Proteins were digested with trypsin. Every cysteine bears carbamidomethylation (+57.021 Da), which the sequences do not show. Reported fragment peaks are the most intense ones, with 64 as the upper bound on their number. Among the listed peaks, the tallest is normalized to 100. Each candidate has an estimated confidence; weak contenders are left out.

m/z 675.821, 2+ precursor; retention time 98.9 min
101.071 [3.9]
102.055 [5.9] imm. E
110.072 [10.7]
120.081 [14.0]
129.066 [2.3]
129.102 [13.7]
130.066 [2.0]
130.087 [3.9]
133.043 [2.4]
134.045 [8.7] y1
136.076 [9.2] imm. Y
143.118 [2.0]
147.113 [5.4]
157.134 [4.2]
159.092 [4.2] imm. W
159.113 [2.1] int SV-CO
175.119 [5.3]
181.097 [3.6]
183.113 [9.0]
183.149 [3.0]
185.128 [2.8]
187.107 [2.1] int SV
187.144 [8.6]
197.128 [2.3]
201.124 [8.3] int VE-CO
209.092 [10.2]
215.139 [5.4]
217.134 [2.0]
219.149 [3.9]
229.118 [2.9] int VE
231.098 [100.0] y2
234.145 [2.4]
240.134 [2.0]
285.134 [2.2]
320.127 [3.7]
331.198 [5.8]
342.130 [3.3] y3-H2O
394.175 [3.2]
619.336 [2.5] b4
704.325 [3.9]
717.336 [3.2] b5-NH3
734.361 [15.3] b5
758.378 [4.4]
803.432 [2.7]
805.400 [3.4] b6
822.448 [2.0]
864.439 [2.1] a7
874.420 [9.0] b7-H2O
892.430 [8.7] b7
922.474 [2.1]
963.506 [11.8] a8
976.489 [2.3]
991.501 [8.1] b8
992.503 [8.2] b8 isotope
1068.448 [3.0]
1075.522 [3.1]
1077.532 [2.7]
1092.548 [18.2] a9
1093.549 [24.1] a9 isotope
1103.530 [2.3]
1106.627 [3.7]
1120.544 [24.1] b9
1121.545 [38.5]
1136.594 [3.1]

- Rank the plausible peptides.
  RYLWDASVEPD
Posterior probability: 0.99